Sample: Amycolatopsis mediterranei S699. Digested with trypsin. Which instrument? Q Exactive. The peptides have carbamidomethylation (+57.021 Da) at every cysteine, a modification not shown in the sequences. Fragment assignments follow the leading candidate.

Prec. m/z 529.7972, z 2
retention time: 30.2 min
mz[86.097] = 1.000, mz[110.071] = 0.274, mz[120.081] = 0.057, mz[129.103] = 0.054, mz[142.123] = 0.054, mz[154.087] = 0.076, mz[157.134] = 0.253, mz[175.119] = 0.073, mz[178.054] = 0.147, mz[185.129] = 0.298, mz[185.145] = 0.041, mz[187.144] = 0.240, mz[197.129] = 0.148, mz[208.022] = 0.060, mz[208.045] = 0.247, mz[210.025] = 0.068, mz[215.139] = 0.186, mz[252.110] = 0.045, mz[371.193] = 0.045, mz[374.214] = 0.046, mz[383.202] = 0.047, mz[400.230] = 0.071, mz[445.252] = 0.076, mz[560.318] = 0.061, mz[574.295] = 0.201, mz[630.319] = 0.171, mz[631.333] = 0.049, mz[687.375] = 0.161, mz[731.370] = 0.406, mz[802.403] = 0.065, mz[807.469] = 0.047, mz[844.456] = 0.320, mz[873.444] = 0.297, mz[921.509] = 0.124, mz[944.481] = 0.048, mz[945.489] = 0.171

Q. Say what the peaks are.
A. 86.097 imm(L/I), 175.119 y1, 187.144 a2, 197.129 b2-H2O, 215.139 b2, 383.202 y3-NH3, 400.230 y3, 630.319 y5, 731.370 y6, 844.456 y7, 945.489 y8

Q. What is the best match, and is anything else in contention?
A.
- ITITTEPQR 99%
Likely interfering peptide: LAADIEAAQR [z=2] - 185.129 b2, 371.193 b4, 374.214 y3, 445.252 y4, 574.295 y5, 687.375 y6, 802.403 y7, 873.444 y8, 944.481 y9